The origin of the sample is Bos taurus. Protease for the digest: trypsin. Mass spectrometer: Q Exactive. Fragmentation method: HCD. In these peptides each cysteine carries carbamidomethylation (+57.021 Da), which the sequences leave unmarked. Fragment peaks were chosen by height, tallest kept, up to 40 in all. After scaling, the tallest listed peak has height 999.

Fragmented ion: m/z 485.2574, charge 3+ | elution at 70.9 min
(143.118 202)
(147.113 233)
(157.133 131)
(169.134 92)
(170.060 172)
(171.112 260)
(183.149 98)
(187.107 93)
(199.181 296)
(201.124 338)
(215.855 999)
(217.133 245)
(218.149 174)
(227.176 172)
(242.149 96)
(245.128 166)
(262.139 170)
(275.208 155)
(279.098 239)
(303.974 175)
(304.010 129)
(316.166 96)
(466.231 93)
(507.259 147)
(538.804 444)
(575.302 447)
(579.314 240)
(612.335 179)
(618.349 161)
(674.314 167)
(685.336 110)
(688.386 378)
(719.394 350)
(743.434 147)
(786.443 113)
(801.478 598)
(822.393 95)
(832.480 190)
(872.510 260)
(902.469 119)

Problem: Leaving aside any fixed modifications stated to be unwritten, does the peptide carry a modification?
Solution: The answer is no.

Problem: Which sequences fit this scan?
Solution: YDVPFITDEVKK, 99%

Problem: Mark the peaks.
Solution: 538.804 = y9²⁺; 719.394 = y6; 279.098 = b2; 147.113 = y1; 832.480 = y7; 618.349 = y5; 275.208 = y2

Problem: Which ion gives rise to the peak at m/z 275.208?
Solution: Ion: y2. m/z: 275.208. Corresponds to the last 2 residues (KK), charge 1+.

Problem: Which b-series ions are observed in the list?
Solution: b2.